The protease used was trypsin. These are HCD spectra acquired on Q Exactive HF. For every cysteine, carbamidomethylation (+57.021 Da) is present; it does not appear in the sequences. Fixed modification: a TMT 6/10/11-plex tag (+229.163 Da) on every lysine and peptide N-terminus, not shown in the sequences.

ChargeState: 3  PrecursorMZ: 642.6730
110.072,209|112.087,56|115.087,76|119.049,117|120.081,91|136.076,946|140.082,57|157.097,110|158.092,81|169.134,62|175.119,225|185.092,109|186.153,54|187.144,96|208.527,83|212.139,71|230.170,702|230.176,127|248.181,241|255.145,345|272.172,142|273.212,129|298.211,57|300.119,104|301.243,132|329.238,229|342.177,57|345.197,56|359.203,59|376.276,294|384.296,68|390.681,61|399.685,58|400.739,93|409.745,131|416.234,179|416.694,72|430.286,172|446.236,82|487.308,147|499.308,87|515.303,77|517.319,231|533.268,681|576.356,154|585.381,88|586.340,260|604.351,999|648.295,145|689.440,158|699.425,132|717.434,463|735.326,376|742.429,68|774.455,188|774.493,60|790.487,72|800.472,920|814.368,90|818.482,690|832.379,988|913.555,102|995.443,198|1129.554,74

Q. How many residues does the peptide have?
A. 16 amino acid residues.

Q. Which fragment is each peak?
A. 112.087 is imm R-NH3 | 136.076 is imm Y | 157.097 is int(PS-CO) | 158.092 is y1-NH3 | 175.119 is y1 | 185.092 is int(PS) | 230.170 is cleaved tag | 255.145 is y2-NH3 | 272.172 is y2 | 300.119 is int(PSD) | 301.243 is a1 | 329.238 is b1 | 342.177 is y3-NH3 | 359.203 is y3 | 416.694 is y8++ | 430.286 is b2 | 446.236 is y4 | 499.308 is b3-H2O | 517.319 is b3 | 533.268 is y5 | 576.356 is a4 | 586.340 is b4-H2O | 604.351 is b4 | 648.295 is y6 | 689.440 is a5 | 699.425 is b5-H2O | 717.434 is b5 | 735.326 is y7 | 790.487 is a6 | 800.472 is b6-H2O | 814.368 is y8-H2O | 818.482 is b6 | 832.379 is y8 | 913.555 is b7-H2O | 995.443 is y9

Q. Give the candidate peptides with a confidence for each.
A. VTSSITIYPSDSSSPR - secure, 99%

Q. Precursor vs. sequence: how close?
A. Against the calculated m/z of 642.6721, the error is +1.4 ppm.

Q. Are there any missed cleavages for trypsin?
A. No, none.

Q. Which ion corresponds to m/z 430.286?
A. The ion b2 accounts for m/z 430.286: the first 2 residues (VT), charge 1+.